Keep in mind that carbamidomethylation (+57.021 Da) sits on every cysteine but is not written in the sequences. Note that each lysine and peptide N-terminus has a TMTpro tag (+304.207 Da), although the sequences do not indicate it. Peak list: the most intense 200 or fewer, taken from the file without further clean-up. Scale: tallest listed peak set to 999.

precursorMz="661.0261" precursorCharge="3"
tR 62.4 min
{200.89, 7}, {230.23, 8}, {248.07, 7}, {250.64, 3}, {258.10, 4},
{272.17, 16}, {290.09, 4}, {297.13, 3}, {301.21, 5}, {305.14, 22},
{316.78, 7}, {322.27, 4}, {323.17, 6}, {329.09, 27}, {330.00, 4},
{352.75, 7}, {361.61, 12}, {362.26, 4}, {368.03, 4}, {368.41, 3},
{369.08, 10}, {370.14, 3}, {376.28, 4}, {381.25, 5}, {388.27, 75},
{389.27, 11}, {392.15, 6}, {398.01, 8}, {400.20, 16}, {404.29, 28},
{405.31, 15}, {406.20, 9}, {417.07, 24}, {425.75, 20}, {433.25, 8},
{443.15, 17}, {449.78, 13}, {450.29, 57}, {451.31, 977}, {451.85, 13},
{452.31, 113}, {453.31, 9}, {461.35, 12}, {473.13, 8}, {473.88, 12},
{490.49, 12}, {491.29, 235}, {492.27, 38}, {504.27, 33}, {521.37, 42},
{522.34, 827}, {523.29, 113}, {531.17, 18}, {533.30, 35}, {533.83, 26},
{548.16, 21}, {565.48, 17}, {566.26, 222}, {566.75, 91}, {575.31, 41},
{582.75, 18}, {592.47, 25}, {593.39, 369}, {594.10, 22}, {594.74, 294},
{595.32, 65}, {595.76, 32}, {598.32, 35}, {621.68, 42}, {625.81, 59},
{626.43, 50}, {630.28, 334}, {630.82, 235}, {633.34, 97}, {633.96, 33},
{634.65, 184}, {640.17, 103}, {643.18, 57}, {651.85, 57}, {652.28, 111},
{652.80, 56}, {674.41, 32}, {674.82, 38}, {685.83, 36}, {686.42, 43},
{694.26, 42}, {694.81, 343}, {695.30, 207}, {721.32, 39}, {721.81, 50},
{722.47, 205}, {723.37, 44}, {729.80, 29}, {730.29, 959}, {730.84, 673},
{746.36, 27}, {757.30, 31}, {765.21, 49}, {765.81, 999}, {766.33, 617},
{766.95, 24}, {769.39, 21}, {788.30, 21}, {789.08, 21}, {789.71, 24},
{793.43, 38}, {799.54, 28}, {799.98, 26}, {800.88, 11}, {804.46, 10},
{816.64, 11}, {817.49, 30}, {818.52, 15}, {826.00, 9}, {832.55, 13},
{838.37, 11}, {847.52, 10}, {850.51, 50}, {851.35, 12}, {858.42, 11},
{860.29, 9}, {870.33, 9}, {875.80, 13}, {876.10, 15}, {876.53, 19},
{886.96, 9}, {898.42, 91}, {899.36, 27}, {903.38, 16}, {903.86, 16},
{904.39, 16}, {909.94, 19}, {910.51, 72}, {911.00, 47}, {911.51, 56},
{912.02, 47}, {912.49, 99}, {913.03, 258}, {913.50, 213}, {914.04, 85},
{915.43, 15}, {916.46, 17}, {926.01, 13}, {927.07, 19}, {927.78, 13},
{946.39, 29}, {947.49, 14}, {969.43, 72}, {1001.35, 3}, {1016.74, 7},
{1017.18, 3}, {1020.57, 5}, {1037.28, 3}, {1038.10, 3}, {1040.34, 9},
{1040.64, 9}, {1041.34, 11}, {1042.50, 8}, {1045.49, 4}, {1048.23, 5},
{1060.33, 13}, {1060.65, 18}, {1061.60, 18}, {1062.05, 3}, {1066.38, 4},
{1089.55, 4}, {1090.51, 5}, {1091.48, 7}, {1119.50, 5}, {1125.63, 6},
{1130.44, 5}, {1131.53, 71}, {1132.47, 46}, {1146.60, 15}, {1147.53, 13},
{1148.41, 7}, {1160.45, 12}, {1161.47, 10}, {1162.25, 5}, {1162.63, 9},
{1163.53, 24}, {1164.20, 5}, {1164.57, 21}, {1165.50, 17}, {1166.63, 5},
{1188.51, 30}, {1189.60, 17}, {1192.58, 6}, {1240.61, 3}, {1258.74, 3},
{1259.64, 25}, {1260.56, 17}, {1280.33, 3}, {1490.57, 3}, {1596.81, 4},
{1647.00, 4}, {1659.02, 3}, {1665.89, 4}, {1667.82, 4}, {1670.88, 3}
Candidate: WPTGAENAGAEAAK [firm]
Formula: C75[13C]14H139N19[15N]4O27; Theoretical neutral mass: 1980.0562 Da; Share of listed intensity explained: 52%; Neutral mass: 1980.056 Da; Order not shown by the fragments: P2-G4, N7-A8
Ions assigned: y(1) = 451.31, b(1) = 491.29, b(1)+i = 492.27, y(2) = 522.34, y(2)+i = 523.29, b(8)^2 = 566.26, y(3) = 593.39, b(9)^2 = 594.74, b(10)^2 = 630.28, b(11)-H2O^2 = 685.83, b(11)^2 = 694.81, b(12)-H2O^2 = 721.32, y(4) = 722.47, y(4)+i = 723.37, b(12)^2 = 730.29, b(4) = 746.36, b(13)^2 = 765.81, y(5) = 793.43, b(5) = 817.49, b(5)+i = 818.52, y(6) = 850.51, y(6)+i = 851.35, b(6) = 946.39, b(6)+i = 947.49, b(8) = 1131.53, b(8)+i = 1132.47, b(9) = 1188.51, b(9)+i = 1189.60, b(10) = 1259.64, b(10)+i = 1260.56

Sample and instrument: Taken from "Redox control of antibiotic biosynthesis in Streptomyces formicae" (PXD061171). The sample under study is from Streptomyces formicae. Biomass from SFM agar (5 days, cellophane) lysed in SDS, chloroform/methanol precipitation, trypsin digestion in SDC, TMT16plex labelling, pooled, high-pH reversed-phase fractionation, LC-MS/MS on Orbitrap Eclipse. Experimental condition: material: whole-cell biomass; medium: SFM agar; time: 5 days growth. The digest was prepared with trypsin. Peptides were fragmented with CID and the spectra were recorded on Orbitrap Eclipse. MS2 resolution: low (0.5 m/z tolerance).